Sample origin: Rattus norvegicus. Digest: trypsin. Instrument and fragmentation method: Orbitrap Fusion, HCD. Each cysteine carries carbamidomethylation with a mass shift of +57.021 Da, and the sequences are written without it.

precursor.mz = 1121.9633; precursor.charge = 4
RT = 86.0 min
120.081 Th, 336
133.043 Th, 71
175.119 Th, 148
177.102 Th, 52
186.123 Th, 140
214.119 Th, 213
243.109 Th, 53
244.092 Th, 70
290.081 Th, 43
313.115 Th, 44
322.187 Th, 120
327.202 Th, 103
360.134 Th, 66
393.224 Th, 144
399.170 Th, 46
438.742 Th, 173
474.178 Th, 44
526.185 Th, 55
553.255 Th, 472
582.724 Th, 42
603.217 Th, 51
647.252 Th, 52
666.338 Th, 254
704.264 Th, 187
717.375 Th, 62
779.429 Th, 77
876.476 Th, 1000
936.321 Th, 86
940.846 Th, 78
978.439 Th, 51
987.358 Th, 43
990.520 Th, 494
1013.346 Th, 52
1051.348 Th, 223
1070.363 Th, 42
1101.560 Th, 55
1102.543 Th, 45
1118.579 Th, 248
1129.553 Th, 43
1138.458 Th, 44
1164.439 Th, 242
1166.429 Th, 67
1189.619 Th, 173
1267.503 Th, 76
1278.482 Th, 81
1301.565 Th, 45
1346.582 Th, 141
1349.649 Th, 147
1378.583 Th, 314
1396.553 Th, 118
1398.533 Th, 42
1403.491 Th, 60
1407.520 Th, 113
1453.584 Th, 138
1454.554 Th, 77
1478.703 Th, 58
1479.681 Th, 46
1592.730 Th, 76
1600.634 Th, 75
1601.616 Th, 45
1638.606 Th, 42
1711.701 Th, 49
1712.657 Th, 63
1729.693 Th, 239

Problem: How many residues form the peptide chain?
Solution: Residues: 38.

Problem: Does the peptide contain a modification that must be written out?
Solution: Yes, the peptide is modified: oxidation on M19 and oxidation on M20.

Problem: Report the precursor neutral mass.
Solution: Multiplying (m/z − 1.00728) by 4 gives a neutral mass of 4483.824 Da.

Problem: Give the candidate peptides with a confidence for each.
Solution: NVIGGFECTCEEGFEPGPM(ox)M(ox)TCEDINECAQNPLLCAFR - firm

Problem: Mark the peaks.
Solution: 175.119 [y1+], 322.187 [y2+], 393.224 [y3+], 553.255 [y4+], 666.338 [y5+], 779.429 [y6+], 876.476 [y7+], 438.742 [y7++], 990.520 [y8+], 1118.579 [y9+], 1189.619 [y10+], 1349.649 [y11+], 1478.703 [y12+], 1592.730 [y13+], 1301.565 [y21++], 1378.583 [y23++], 214.119 [b2+], 327.202 [b3+], 978.439 [b9+], 1138.458 [b10+], 1267.503 [b11+], 1396.553 [b12+], 1453.584 [b13+], 1600.634 [b14+], 1729.693 [b15+], 1101.560 [y9-NH3+], 1346.582 [y23-CH4SO++], 1712.657 [b15-NH3+], 186.123 [a2+], 243.109 [QN internal], 244.092 [NE internal], 290.081 [EC internal], 360.134 [CAQ internal], 399.170 [PGPM(ox) internal], 474.178 [CAQN internal], 647.252 [PGPM(ox)M(ox)T internal], 120.081 [imm(F)], 133.043 [imm(C(cam))]

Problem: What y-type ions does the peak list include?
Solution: y1, y2, y3, y4, y5, y6, y7, y8, y9, y10, y11, y12, y13, y21 and y23.

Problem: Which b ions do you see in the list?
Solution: b2, b3, b9, b10, b11, b12, b13, b14 and b15.

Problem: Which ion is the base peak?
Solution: m/z 876.476, ion y7+, the last 7 residues (PLLCAFR), charge 1+.

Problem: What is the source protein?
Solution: Fibrillin-1 (Fbn1, A6HPX0), residues 2184 to 2221.